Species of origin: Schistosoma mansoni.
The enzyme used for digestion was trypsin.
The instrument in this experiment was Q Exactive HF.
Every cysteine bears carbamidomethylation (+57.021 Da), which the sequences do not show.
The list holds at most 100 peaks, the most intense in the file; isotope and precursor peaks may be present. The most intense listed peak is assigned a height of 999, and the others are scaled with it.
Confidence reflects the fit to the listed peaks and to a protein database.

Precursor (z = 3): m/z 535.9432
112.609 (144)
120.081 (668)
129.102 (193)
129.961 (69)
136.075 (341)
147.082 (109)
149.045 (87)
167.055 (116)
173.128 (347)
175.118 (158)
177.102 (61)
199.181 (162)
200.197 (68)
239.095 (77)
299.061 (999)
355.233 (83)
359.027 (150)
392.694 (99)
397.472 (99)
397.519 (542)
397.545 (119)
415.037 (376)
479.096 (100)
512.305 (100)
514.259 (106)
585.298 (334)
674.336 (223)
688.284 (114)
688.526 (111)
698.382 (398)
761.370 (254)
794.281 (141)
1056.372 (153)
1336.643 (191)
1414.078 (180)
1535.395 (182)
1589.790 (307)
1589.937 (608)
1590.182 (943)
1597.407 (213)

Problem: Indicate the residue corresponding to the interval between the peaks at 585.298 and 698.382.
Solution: Observed 113.084, residue mass 113.084, matched to leucine or isoleucine (L/I).

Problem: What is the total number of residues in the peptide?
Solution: 13 residues long.

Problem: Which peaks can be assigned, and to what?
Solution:
ion	m/z
immonium F	120.081
y1	175.118
b4	514.259
b5	585.298
y5	674.336
b6	698.382
y6	761.370
y11	1336.643

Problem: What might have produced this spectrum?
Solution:
* RLDEAIFSGQWQR (prob. 99%)